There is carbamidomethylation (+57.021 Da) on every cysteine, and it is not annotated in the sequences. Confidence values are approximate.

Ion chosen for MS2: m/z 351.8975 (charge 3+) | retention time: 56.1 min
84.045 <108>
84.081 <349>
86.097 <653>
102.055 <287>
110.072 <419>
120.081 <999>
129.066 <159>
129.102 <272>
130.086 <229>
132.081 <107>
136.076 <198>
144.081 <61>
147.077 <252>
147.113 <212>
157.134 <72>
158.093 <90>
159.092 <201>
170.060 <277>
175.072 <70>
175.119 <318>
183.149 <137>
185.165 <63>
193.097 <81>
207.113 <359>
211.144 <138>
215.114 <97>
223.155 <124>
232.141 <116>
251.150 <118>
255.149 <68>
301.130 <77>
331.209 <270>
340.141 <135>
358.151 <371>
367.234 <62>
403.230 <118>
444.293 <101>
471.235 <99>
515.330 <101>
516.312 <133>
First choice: TKPIVAIVGR
How sure: firm, 99%
Formula: C48H88N14O12
Calculated monoisotopic mass: 1052.6706 Da
Precursor mass error: +0.1 ppm
Backbone bonds with an ion: 5 of 9
Species: Staphylococcus aureus
Neutral mass: 1052.671 Da
Order not fixed by the main ion series: T1-V5
Fragment matches:
- imm(L/I), 86.10
- imm(K-NH3), 84.08
- y1, 175.12
- y3, 331.21
- y2, 232.14
- y5, 515.33
- y4, 444.29
- y2-NH3, 215.11
- y1-NH3, 158.09

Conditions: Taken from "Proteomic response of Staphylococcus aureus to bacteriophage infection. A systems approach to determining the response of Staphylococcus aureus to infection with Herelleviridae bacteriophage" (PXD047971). Biological source: Staphylococcus aureus. Proteins were proteolysed with trypsin. Measurements were performed with Q Exactive HF as the instrument.